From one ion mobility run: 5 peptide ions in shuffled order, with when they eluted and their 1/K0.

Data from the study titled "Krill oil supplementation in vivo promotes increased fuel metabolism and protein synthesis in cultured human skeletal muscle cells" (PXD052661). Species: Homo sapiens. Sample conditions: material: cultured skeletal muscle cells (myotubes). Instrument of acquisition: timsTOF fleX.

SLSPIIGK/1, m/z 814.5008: 19.8 min, 1/K0 1.190
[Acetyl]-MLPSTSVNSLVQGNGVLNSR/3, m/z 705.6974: 50.5 min, 1/K0 0.879
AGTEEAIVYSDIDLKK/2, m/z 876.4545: 25.7 min, 1/K0 1.025
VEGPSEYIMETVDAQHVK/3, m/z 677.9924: 33.1 min, 1/K0 0.858
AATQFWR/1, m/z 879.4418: 18.3 min, 1/K0 1.242